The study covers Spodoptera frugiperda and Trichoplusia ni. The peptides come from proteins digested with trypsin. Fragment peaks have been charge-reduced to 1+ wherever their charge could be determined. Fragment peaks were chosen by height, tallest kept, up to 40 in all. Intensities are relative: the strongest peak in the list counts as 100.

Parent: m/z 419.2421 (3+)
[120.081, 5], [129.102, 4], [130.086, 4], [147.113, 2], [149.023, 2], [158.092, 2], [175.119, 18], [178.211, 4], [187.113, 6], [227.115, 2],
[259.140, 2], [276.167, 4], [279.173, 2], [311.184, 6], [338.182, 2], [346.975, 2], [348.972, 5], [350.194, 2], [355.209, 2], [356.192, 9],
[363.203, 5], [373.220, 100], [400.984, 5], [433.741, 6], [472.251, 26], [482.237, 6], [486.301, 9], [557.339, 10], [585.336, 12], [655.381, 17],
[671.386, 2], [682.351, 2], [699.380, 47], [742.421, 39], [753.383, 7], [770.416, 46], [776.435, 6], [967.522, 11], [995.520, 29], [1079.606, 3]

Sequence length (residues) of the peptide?
The peptide is 11 residues long.

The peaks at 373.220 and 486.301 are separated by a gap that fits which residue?
The spacing comes out at 113.081. That corresponds to leucine or isoleucine (L/I), residue mass 113.084.

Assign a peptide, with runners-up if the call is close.
SRIDLNALPTR
Confidence in the match: 99%

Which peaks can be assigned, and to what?
158.092 -> y1-NH3 | 175.119 -> y1 | 187.113 -> y3 2+ | 227.115 -> b2-NH3 | 259.140 -> y2-NH3 | 276.167 -> y2 | 279.173 -> y5 2+ | 350.194 -> b6 2+ | 355.209 -> y3-H2O | 356.192 -> y3-NH3 | 373.220 -> y3 | 433.741 -> b8-NH3 2+ | 472.251 -> b4 | 486.301 -> y4 | 557.339 -> y5 | 585.336 -> b5 | 671.386 -> y6 | 682.351 -> b6-NH3 | 699.380 -> b6 | 742.421 -> a7 | 753.383 -> b7-NH3 | 770.416 -> b7

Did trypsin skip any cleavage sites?
1: after R2.

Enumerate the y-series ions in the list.
y1, y2, y3, y4, y5 and y6.

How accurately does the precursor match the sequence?
Calculated m/z 419.2421 implies an error of 0.0 ppm.